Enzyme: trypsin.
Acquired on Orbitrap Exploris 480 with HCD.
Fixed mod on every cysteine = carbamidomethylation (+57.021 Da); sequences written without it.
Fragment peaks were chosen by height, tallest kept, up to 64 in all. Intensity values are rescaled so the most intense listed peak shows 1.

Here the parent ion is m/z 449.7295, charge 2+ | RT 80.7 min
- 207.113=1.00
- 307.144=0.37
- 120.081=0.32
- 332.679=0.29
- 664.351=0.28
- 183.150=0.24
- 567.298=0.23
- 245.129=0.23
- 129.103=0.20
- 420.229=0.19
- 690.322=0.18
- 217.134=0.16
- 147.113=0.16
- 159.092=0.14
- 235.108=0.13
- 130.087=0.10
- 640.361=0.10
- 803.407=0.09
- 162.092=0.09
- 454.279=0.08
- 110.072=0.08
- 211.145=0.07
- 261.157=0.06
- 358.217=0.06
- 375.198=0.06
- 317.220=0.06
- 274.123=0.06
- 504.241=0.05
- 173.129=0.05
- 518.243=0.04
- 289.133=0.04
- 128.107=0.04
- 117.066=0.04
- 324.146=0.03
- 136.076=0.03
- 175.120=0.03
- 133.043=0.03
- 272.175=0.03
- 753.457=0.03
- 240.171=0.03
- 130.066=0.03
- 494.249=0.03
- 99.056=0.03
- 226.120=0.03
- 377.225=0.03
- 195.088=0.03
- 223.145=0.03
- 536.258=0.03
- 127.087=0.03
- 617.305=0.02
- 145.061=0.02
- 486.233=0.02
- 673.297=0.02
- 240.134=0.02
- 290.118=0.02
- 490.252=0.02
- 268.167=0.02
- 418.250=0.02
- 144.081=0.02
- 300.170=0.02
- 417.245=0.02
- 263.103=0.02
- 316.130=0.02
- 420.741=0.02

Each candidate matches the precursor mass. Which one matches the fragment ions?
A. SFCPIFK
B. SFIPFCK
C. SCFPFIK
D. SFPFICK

D.

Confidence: very strong, 98%
What each peak is:
y1	147.113
y2	307.144
y3	420.229
y4	567.298
y5	664.351
y5 2+	332.679
b2	235.108
y1-H2O	129.103
y1-NH3	130.087
y2-H2O	289.133
y2-NH3	290.118
a2	207.113
internal FP-CO	217.134
internal FP	245.129
internal IC	274.123
internal PFIC	518.243
Imm-F	120.081
Imm-C(cam)	133.043